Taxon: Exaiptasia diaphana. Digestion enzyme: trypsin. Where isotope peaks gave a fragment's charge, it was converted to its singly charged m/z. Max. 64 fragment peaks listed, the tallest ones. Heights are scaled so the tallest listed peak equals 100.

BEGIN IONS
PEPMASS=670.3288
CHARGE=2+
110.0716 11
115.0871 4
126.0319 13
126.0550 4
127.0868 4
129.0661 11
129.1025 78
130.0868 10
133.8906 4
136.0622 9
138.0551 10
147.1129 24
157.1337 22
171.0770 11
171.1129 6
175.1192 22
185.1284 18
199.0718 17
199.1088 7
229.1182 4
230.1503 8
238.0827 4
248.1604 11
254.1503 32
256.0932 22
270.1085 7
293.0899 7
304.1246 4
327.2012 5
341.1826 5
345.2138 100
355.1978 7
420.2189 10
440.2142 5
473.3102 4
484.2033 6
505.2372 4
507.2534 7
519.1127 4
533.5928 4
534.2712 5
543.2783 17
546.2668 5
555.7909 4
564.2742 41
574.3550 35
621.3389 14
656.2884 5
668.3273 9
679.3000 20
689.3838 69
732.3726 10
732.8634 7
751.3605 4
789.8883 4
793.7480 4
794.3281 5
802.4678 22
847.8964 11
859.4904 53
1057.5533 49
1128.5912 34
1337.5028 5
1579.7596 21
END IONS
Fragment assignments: 147.1129 = y_1+, 248.1604 = y_2+, 345.2138 = y_3+, 473.3102 = y_4+, 574.3550 = y_5+, 689.3838 = y_6+, 802.4678 = y_7+, 859.4904 = y_8+, 185.1284 = b_2+, 129.1025 = y_1-H2O+, 130.0868 = y_1-NH3+, 230.1503 = y_2-H2O+, 327.2012 = y_3-H2O+, 1057.5533 = y_10-H3PO4+, 1128.5912 = y_11-H3PO4+, 254.1503 = b_3-H3PO4+, 440.2142 = b_5-H3PO4+, 668.3273 = b_7-H3PO4+, 157.1337 = a_2+, 621.3389 = parent-H3PO4++, 171.1129 = int. GI, 199.1088 = int. PT, 229.1182 = int. ID
Suggested sequence: LAS(+79.97)EGIDTKPTK
Confidence in the match: 99%
Next best: none in contention
PTMs: phosphorylation on S3
Molecular formula: C54H95N14O23P
Theoretical neutral mass: 1338.6432 Da
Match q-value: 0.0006
Measured neutral mass: 1338.643 Da
Order not shown by the fragments: L1-A2, S3-E4